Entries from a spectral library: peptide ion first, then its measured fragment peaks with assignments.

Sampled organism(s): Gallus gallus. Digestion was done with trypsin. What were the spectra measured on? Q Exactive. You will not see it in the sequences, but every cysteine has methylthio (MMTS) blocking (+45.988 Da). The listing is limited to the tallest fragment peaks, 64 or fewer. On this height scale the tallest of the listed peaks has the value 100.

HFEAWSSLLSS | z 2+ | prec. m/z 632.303
101.071|15;106.050|15 y1;110.072|35 H immonium;120.081|44 F immonium
129.098|21;130.067|31;132.081|12;136.076|11
141.100|34;143.117|47;147.108|17;157.076|15
159.089|100 W immonium;168.018|13;171.110|18;173.125|17
175.091|39;183.143|31;185.130|10;187.088|33
193.082|43 y2;201.120|32;207.079|18;211.142|11
228.133|10;235.099|10;242.150|9;244.110|9
251.122|24;255.049|13;257.131|11;260.195|10
270.145|10;272.176|18;285.134|24 b2;288.152|10 y3-H2O
316.114|9;336.150|26 b5^2;375.201|9;396.167|13 b3-H2O
405.176|19;414.177|22 b3;446.236|37;485.213|34 b4
600.242|15;643.298|11 a5;651.346|14;671.294|26 b5
731.385|20;740.315|18 b6-H2O;758.332|12 b6;770.344|13
779.404|33;798.364|9;809.336|26;827.346|56 b7-H2O
845.350|32 b7;883.425|10;930.442|15 a8;940.432|31 b8-H2O
958.441|33 b8;965.532|25;989.542|33;998.491|10
Est. probability: 0.99